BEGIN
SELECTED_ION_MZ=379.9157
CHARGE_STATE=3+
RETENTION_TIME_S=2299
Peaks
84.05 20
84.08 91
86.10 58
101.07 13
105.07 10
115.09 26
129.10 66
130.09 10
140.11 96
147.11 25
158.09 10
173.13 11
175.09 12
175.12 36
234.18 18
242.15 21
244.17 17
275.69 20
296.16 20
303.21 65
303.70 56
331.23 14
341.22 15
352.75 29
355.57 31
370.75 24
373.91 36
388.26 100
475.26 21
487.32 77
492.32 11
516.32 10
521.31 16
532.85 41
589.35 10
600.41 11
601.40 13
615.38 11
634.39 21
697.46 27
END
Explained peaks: y1 +K at 147.11 | y2 +K(prop) at 331.23 | y3 +G at 388.26 | y4 +V at 487.32 | y4++ at 244.17 | y5 +L at 600.41 | y6 +P at 697.46 | y1-H2O at 129.10 | y1-NH3 at 130.09 | b2-NH3 at 296.16 | b4-NH3 at 521.31 | b5-NH3 at 634.39 | a1 at 101.07 | prec-H2O+++ at 373.91 | internal-VGK(prop) at 341.22 | immonium Q-NH3 at 84.05 | immonium K-NH3 at 84.08 | immonium L/I at 86.10
Suggested sequence: QK(prop)KPLVGK(prop)K
Certainty: probable
Also possible: QKK(prop)PLVGK(prop)K, outside chance
Modifications: propionylation on K2 and propionylation on K8 | Theoretical neutral mass: 1136.7281 Da | Species: Homo sapiens | Order not fixed by the main ion series: Q1-K3

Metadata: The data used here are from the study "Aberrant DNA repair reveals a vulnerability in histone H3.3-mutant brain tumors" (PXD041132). The sample material stems from Homo sapiens. Experimental condition: strain: U2OS; material: cells (histone gel bands from total extract). Enzyme used for proteolysis: trypsin. The spectra come from Q Exactive HF, and fragmentation was by HCD.